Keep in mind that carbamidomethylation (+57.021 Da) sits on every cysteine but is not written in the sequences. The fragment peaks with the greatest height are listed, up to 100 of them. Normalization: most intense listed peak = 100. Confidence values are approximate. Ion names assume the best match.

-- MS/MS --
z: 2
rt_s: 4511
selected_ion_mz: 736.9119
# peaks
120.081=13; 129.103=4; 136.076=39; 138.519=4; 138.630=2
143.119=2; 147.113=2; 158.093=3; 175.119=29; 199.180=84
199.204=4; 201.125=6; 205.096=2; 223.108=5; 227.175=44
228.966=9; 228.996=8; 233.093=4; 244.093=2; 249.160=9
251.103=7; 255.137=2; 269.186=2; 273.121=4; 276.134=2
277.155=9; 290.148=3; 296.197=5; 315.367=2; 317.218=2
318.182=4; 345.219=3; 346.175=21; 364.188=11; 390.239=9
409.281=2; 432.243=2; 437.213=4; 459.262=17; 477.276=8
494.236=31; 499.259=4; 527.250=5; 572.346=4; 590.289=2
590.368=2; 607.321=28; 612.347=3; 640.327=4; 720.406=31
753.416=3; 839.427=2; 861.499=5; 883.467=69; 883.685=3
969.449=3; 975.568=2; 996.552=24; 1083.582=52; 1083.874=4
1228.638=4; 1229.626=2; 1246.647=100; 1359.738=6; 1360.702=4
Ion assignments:
m/z 175.119: y_1 +R
m/z 290.148: y_2 +D
m/z 437.213: y_3 +F
m/z 494.236: y_4 +G
m/z 607.321: y_5 +L
m/z 720.406: y_6 +I
m/z 883.467: y_7 +Y
m/z 996.552: y_8 +L
m/z 1083.582: y_9 +S
m/z 1246.647: y_10 +Y
m/z 1359.738: y_11 +I
m/z 227.175: b_2 +II
m/z 390.239: b_3 +Y
m/z 477.276: b_4 +S
m/z 753.416: b_6 +LY
m/z 158.093: y_1-NH3
m/z 273.121: y_2-NH3
m/z 590.289: y_5-NH3
m/z 1228.638: y_10-H2O
m/z 1229.626: y_10-NH3
m/z 459.262: b_4-H2O
m/z 572.346: b_5-H2O
m/z 199.180: a_2
m/z 201.125: internal SL
m/z 205.096: internal GF
m/z 223.108: internal YS-CO
m/z 233.093: internal YS-H2O
m/z 249.160: internal IY-CO
m/z 251.103: internal YS
m/z 277.155: internal IY
m/z 318.182: internal LGF
m/z 346.175: internal IYS-H2O
m/z 364.188: internal IYS
m/z 527.250: internal YSLY
m/z 120.081: imm F
m/z 136.076: imm Y
Top hit: IIYSLYILGFDR
ID confidence: 0.99
Other candidates: nothing close
Modifications: none; Calculated mass: 1471.8075 Da; Precursor error: +1.2 ppm; Share of listed intensity explained: 88%; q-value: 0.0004; Order not shown by the fragments: none

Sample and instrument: Experimental condition: organism: Metallosphaera javensis and Candidatus Micrarchaeota ARM-1; material: whole cells; treatment: co-culture with symbiont ARM-1. Proteins were cut into peptides with trypsin. Instrument and fragmentation method: Orbitrap Exploris 480, HCD.